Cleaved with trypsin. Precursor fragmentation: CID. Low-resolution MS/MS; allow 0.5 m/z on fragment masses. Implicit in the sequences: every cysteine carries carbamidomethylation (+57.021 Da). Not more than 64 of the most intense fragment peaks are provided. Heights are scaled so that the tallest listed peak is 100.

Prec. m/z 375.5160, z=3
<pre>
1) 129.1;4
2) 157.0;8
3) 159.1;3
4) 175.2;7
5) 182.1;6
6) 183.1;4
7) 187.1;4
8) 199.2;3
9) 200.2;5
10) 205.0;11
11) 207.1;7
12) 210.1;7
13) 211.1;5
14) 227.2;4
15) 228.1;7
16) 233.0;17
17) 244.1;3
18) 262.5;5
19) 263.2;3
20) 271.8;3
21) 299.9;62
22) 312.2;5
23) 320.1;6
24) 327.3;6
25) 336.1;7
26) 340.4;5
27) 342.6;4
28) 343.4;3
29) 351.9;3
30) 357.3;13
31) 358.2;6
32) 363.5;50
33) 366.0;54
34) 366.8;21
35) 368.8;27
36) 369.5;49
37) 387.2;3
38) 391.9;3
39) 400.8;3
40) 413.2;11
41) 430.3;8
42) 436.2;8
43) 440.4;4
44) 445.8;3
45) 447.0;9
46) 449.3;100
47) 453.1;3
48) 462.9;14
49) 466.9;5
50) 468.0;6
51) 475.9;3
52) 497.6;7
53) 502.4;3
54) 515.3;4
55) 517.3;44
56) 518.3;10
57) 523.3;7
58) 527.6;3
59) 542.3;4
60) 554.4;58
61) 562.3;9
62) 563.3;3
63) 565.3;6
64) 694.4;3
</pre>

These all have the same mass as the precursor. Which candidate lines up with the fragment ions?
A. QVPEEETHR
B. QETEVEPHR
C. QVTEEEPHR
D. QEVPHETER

The answer is A, QVPEEETHR. Matches (b and y ions) = 12 for A, 5 for B, 7 for C and 4 for D.

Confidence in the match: very strong
Annotated peaks:
- y1, 175.2
- a2, 200.2
- b2, 228.1
- y7^3+, 299.9
- y2, 312.2
- parent-18^3+, 369.5
- y3, 413.2
- y7^2+, 449.3
- y4, 542.3